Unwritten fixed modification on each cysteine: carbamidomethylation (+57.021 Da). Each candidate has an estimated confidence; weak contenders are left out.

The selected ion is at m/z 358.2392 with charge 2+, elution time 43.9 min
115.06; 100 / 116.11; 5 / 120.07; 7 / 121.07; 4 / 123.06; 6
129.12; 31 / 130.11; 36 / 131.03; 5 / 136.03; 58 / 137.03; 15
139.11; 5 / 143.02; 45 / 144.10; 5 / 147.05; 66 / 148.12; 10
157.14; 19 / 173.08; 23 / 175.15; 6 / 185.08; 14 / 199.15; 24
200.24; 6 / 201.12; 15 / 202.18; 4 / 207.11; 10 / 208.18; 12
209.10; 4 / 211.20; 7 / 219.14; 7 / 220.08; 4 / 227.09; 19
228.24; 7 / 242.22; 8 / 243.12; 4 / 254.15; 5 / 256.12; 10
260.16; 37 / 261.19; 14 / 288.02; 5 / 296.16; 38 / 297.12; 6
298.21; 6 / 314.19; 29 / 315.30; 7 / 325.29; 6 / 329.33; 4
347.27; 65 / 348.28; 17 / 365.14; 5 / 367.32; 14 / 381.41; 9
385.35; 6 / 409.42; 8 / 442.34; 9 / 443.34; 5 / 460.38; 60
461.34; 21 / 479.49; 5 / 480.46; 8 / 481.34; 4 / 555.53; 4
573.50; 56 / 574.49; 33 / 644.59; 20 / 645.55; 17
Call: AALLSIK (confidence 99%)
Chemical formula: C33H62N8O9
Matched intensity: 48%
Bonds covered: 6 of 6
Source protein: Biotin synthase (bioB, A9W8M8)
Protein positions: 55-61
Precursor neutral mass: 714.464 Da
Order taken from the database: none
Fragment assignments:
ion	m/z
a2+	115.06
y1-H2O+	129.12
b2+	143.02
y1+	147.05
y2-H2O+	242.22
b3+	256.12
y2+	260.16
y3-H2O+	329.33
y3+	347.27
y4-H2O+	442.34
y4+	460.38
y4+ M+1	461.34
y5-H2O+	555.53
y5+	573.50
y6+	644.59

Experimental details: The analysed material came from Methylorubrum extorquens PA1. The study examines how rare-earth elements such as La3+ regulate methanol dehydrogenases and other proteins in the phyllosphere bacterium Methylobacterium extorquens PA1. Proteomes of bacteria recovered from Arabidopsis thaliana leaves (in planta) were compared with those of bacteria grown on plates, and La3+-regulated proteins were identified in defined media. Cells lysed in 8 M urea by sonication, reduced with TCEP, alkylated with iodoacetamide, trypsin-digested, C18-desalted; nanoLC on a 50 cm EASY-Spray C18 column, Orbitrap Fusion DDA top-speed with HCD and ion-trap MS2. Recorded for this sample: strain: PA1; material: bacterial cells. The protease used was trypsin. MS/MS on Orbitrap Fusion, fragmentation by HCD. Fragment masses are of low resolution, good to about 0.5 m/z.